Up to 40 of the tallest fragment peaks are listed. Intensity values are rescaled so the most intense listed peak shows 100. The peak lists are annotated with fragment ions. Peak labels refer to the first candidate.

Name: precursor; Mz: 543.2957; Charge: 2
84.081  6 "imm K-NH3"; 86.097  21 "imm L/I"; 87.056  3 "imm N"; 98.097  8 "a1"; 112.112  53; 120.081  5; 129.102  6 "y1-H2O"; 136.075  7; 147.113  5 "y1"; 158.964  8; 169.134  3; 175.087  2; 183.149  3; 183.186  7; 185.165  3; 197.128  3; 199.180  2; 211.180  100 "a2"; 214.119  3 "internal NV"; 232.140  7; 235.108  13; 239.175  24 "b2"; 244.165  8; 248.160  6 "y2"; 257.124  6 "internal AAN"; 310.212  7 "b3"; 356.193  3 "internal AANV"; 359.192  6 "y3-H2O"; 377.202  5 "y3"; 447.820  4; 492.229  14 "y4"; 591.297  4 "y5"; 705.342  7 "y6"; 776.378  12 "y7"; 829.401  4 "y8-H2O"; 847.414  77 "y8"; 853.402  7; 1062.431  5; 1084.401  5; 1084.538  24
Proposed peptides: {"[Delta:H(2)C(2)]-VIAANVDETK": "75%"}
Measured neutral mass: 1084.577 Da

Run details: Source species: Nitrososphaera viennensis EN76. Conditions of this sample: strain: EN76; material: membrane fraction; medium: freshwater medium with ammonium chloride and pyruvate; setting: continuous bioreactor culture; extract: n-dodecyl-beta-D-maltoside solubilised membrane proteins, gel bands. Protease for the digest: trypsin. MS instrument: Q Exactive HF. Where isotope peaks gave a fragment's charge, it was converted to its singly charged m/z.